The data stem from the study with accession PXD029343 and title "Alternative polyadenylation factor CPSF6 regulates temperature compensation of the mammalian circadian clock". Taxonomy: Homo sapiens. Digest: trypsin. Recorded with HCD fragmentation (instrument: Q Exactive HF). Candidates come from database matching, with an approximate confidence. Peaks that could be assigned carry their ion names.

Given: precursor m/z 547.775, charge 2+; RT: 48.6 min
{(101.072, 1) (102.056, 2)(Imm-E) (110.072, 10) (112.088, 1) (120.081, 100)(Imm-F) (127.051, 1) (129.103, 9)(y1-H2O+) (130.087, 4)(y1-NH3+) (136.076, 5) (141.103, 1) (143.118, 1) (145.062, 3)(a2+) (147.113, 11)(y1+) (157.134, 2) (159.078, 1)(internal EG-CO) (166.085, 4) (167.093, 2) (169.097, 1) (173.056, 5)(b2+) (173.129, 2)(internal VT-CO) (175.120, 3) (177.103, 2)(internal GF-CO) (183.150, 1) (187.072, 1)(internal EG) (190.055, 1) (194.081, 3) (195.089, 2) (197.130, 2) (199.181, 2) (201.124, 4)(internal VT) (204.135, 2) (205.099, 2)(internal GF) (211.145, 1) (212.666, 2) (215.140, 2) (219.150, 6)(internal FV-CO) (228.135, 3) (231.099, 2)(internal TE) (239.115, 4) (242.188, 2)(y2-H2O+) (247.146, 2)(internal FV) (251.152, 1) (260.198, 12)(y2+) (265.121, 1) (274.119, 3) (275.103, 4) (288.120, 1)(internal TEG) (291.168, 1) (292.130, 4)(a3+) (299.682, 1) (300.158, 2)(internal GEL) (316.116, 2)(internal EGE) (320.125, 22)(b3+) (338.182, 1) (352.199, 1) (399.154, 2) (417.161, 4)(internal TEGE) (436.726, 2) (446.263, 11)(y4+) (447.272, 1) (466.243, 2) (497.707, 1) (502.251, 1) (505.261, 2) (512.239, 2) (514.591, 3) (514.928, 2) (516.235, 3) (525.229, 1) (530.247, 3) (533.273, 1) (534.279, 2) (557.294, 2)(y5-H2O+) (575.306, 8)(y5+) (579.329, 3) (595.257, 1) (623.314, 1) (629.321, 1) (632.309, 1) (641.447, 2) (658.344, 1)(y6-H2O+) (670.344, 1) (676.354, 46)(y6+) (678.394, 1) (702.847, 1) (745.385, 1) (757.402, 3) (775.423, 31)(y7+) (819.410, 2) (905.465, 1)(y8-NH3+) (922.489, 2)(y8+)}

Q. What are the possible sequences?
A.
1. DGFVTEGELK (99%)

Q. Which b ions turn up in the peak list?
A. b2 and b3.

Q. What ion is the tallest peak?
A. mz=120.081; ion=Imm-F; description=the immonium ion of phenylalanine

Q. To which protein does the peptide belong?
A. Isoform 2 of Calumenin (CALU, O43852-2), residues 85 to 94; it is shared, with other genes numbering 1.

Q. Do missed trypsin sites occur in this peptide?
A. It has none.